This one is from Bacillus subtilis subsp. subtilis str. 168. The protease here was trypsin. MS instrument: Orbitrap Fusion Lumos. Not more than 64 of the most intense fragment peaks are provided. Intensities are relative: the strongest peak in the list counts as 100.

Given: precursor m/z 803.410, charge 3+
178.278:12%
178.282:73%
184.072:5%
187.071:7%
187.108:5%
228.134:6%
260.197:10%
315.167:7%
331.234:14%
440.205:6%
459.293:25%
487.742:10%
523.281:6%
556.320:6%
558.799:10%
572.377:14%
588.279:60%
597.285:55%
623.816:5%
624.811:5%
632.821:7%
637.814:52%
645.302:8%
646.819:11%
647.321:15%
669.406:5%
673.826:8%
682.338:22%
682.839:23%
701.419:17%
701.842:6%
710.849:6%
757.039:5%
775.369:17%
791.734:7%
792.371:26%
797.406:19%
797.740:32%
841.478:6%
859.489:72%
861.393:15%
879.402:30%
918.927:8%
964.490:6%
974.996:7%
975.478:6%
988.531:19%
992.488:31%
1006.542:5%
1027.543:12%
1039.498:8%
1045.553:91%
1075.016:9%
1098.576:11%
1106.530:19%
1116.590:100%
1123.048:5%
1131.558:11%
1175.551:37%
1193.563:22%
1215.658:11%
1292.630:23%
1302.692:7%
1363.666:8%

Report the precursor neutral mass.
(m/z − 1.00728) × 3 = 2407.208 Da.

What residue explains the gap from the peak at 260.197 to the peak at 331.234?
They sit 71.037 apart, and that matches alanine (A) (residue mass 71.037).

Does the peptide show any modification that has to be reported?
No modification to report.

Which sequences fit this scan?
RLMDEFSLNSVAGEGTEIQAIK, very strong, 99%

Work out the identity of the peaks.
mz,ion
187.071,int. GE
187.108,int. SV
228.134,int. LN
260.197,y2
315.167,int. SLN
331.234,y3
440.205,b7(2+)
459.293,y4
487.742,b8-H2O(2+)
523.281,y10(2+)
558.799,y11(2+)
572.377,y5
588.279,b10-H2O(2+)
597.285,b10(2+)
637.814,b11-H2O(2+)
645.302,b5
646.819,b11(2+)
647.321,b11(2+) M+1
673.826,b12-NH3(2+)
682.338,b12(2+)
682.839,b12(2+) M+1
701.419,y6
701.842,b13-H2O(2+)
710.849,b13(2+)
775.369,b14(2+)
792.371,b6
797.406,p-H2O(3+)
797.740,p-NH3(3+)
841.478,y8-H2O
859.489,y8
861.393,b7-H2O
879.402,b7
918.927,b17(2+)
964.490,a8
988.531,y9
992.488,b8
1027.543,y10-H2O
1039.498,b19(2+)
1045.553,y10
1075.016,b20(2+)
1098.576,y11-H2O
1106.530,b9
1116.590,y11
1123.048,b21-NH3(2+)
1131.558,b21(2+)
1175.551,b10-H2O
1193.563,b10
1215.658,y12
1292.630,b11
1302.692,y13
1363.666,b12